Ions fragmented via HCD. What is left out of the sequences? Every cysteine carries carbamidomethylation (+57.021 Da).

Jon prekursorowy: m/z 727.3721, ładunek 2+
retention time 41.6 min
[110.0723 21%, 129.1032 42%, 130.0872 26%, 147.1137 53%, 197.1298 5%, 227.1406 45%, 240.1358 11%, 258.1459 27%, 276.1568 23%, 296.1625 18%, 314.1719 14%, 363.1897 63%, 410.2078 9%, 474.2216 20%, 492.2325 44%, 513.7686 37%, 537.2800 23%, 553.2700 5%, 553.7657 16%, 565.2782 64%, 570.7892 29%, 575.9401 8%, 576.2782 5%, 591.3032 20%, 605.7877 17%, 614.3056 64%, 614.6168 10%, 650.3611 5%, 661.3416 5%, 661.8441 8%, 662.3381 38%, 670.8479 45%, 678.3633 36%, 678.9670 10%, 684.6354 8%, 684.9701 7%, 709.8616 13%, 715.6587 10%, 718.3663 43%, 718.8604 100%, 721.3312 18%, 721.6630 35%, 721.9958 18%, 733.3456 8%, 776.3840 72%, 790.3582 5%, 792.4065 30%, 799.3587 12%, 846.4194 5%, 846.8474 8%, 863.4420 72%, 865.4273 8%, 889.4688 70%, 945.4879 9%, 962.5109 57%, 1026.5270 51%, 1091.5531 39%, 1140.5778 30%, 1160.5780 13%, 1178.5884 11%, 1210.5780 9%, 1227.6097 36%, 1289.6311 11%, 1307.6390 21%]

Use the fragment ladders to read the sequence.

At charge 2+, a precursor m/z of 727.3721 gives a neutral mass of 1452.730 Da.

y ions: C-terminus first, starting mass water plus a proton (19.018):
y1 147.1137: +128.0959 = K
y2 276.1568: +129.0431 = E
y3 363.1897: +87.0329 = S
y4 492.2325: +129.0428 = E
y5 591.3032: +99.0707 = V
y6 662.3381: +71.0349 = A
y7 776.3840: +114.0459 = N
y8 889.4688: +113.0848 = L/I
y9 1026.5270: +137.0582 = H
y10 1140.5778: +114.0508 = N
y11 1227.6097: +87.0319 = S
From the final y ion to the whole peptide (MH+): 226.13 = a gap, left open

b ions: N-terminus first, starting mass one proton (1.007):
b 227.1406: +226.1333 = a gap, left open
b 314.1719: +87.0313 = S
b 565.2782: +251.1063 = a gap, perhaps H + N
b 678.3633: +113.0851 = L/I
b 792.4065: +114.0432 = N
b 863.4420: +71.0355 = A
b 962.5109: +99.0689 = V
b 1091.5531: +129.0422 = E
b 1178.5884: +87.0353 = S
b 1307.6390: +129.0506 = E
Spacing between the final b ion and MH+ minus water: 128.09 = K

What the steps support is [gap 226.1333]SNHLNAVESEK; they leave the rest open. Any L could be I.

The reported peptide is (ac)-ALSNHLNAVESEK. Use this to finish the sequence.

226.1333 Da is (ac)-AL, whose residues add up to 226.132.
Its calculated mass is 1452.721 Da, and the precursor gives 1452.730.

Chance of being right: 0.99
Fragment assignments: y1 147.11 | y2 276.16 | y3 363.19 | y4 492.23 | y5 591.30 | y6 662.34 | y7 776.38 | y8 889.47 | y9 1026.53 | y9(2+) 513.77 | y10 1140.58 | y10(2+) 570.79 | y11 1227.61 | y11(2+) 614.31 | y12(2+) 670.85 | b2 227.14 | b3 314.17 | b5 565.28 | b6 678.36 | b7 792.41 | b8 863.44 | b9 962.51 | b10 1091.55 | b11 1178.59 | b12 1307.64 | y1-H2O 129.10 | y1-NH3 130.09 | y2-H2O 258.15 | y4-H2O 474.22 | y11-NH3 1210.58 | y11-NH3(2+) 605.79 | y12-H2O(2+) 661.84 | b3-H2O 296.16 | b4-H2O 410.21 | b8-NH3 846.42 | b9-NH3 945.49 | b10-H2O(2+) 537.28 | b11-H2O 1160.58 | b12-H2O 1289.63 | prec-H2O(2+) 718.37 | prec-NH3(2+) 718.86 | imm(H) 110.07